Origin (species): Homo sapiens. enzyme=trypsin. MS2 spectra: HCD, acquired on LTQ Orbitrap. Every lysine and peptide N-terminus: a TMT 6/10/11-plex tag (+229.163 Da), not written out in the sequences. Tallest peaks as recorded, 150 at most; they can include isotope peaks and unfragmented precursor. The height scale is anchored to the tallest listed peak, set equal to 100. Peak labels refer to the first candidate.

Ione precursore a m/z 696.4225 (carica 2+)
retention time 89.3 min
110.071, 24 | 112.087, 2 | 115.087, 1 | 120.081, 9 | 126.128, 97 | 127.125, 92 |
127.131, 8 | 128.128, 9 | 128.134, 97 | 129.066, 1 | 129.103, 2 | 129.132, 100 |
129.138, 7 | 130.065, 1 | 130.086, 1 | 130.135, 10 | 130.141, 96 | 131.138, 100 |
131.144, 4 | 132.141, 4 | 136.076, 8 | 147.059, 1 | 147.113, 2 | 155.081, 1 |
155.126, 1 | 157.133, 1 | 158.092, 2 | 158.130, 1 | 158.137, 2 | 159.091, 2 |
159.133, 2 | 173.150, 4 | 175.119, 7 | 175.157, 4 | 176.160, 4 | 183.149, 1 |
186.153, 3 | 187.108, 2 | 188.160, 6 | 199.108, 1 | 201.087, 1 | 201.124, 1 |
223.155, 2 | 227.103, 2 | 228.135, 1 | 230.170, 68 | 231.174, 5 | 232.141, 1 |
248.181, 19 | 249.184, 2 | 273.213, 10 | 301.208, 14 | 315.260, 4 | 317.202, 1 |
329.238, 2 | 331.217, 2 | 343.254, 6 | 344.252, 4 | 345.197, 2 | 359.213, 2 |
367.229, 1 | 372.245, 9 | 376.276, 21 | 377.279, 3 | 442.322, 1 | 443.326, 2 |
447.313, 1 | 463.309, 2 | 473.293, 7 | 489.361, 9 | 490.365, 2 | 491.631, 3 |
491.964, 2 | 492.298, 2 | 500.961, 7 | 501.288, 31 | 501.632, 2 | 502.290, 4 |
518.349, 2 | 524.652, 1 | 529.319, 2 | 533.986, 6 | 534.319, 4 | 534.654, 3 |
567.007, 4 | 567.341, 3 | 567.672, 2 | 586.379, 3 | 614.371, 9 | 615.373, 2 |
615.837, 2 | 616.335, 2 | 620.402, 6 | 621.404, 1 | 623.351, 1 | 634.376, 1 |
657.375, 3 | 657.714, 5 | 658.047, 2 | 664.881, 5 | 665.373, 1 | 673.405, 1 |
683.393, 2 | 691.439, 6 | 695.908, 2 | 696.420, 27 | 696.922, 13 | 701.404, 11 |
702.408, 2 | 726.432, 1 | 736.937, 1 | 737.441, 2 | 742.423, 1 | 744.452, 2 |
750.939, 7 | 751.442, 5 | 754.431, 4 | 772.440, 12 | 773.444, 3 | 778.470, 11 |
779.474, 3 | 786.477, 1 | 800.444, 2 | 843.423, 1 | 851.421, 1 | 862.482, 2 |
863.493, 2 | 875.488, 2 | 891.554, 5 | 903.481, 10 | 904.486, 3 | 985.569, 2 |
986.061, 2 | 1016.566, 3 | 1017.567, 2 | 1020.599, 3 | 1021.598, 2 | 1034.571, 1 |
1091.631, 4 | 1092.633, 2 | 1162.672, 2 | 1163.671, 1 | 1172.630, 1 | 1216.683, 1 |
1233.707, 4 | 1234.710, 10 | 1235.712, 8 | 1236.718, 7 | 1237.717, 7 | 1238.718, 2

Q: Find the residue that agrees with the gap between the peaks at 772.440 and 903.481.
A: Gap 131.041: methionine (M), residue mass 131.040.

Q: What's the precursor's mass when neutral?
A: 1390.830 Da, found by subtracting 1.00728 from the m/z and multiplying the difference by 2.

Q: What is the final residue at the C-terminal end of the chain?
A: K, lysine.

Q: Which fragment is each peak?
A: 376.276 is y1, 489.361 is y2, 620.402 is y3, 691.439 is y4, 778.470 is y5, 891.554 is y6, 1020.599 is y7, 1091.631 is y8, 301.208 is b1, 372.245 is b2, 501.288 is b3, 614.371 is b4, 701.404 is b5, 772.440 is b6, 903.481 is b7, 1016.566 is b8, 683.393 is b5-H2O, 754.431 is b6-H2O, 273.213 is a1, 344.252 is a2, 473.293 is a3, 586.379 is a4, 673.405 is a5, 875.488 is a7, 696.420 is precursor²⁺, 230.170 is intact tag, 126.128 is tag reporter, 127.125 is tag reporter, 127.131 is tag reporter, 128.128 is tag reporter, 128.134 is tag reporter, 129.132 is tag reporter, 129.138 is tag reporter, 130.135 is tag reporter, 130.141 is tag reporter, 131.138 is tag reporter, 131.144 is tag reporter, 132.141 is tag reporter 13C, 231.174 is intact tag 13C, 377.279 is y1 13C, 490.365 is y2 13C, 502.290 is b3 13C, 615.373 is b4 13C, 621.404 is y3 13C, 696.922 is precursor²⁺ 13C, 702.408 is b5 13C, 773.444 is b6 13C, 779.474 is y5 13C, 904.486 is b7 13C, 1017.567 is b8 13C, 1021.598 is y7 13C, 1092.633 is y8 13C

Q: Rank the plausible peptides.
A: AAEISAMLK (99%)

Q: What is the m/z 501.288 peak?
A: That's b3 at m/z 501.288, in other words the first 3 residues (AAE), charge 1+.

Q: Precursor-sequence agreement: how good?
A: That is an error of +3.2 ppm, since the calculated m/z is 696.4203.

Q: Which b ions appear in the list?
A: b1, b2, b3, b4, b5, b6, b7 and b8.

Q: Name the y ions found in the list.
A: y1, y2, y3, y4, y5, y6, y7 and y8.